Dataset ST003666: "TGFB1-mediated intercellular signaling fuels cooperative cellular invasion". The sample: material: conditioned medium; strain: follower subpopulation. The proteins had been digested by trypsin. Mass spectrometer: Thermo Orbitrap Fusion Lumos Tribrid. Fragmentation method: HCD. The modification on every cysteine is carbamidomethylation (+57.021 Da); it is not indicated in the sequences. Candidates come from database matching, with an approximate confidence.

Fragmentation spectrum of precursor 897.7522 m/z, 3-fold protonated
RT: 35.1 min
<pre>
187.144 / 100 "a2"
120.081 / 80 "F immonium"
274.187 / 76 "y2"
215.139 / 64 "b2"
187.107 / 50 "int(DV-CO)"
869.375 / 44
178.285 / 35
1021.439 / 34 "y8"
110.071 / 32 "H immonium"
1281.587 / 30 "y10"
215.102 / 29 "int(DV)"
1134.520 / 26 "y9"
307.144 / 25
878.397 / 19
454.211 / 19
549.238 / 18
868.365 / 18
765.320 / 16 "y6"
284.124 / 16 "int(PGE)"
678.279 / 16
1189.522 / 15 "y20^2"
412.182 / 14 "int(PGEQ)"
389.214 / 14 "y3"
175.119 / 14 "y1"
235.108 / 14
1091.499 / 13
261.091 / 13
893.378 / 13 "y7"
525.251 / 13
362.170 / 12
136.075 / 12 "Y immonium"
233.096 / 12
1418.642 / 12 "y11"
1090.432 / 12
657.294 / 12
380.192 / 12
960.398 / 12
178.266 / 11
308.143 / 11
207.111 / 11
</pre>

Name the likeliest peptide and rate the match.
  TIVPGEQGAEYQHFIQQCTDDVR	99%

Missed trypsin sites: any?
There are none.

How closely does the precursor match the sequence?
By calculation the m/z is 897.7538, which means an error of -1.7 ppm.

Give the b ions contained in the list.
b2.